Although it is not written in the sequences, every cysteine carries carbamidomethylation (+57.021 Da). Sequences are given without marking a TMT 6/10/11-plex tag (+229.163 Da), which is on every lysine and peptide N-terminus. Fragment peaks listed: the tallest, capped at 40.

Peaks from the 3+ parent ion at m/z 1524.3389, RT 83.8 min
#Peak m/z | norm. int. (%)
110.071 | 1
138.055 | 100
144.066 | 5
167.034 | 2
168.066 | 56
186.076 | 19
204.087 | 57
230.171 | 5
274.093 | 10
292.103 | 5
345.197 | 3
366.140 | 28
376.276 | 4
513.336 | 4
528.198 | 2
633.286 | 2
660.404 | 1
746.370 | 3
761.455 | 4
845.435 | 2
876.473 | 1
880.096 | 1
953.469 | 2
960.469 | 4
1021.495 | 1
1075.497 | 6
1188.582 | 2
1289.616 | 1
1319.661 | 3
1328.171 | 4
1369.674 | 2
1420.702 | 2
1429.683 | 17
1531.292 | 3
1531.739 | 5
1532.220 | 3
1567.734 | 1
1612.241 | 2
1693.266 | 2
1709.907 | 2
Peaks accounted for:
  376.276 y1
  513.336 y2
  660.404 y3
  761.455 y4
  876.473 y5
  345.197 b1
  633.286 b3
  746.370 b4
  845.435 b5
  960.469 b6
  1075.497 b7
  1188.582 b8
  1289.616 b9
  138.055 oxonium HexNAc fragment
  144.066 oxonium HexNAc fragment
  168.066 oxonium HexNAc-2H2O
  186.076 oxonium HexNAc-H2O
  204.087 oxonium HexNAc
  274.093 oxonium NeuAc-H2O
  292.103 oxonium NeuAc
  366.140 oxonium HexHexNAc
  528.198 oxonium Hex2HexNAc
  953.469 Y1³⁺
  1328.171 Y0²⁺
  1429.683 Y1²⁺
  110.071 imm(H)
  230.171 intact tag
Call: DQCIVDDITYNVN[Glycan:HexNAc4Hex5NeuAc1]DTFHK as its M+2 isotope [0.90]
Calculated monoisotopic mass: 4567.9822 Da | Neutral mass: 4569.995 Da (M+2 peak) | Order taken from the database: Q2-C3, Y10-N13

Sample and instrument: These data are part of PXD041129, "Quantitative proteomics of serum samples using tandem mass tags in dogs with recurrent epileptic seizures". This sample is of Canis lupus origin. Serum proteomes of dogs were compared across four groups: healthy controls, idiopathic epilepsy with antiepileptic medication, idiopathic epilepsy without medication, and structural epilepsy. Samples were labeled with TMT six-plex and pooled with an internal standard. Recorded for this sample: material: serum. The protein sample was treated with trypsin for digestion. The spectra were recorded on Q Exactive.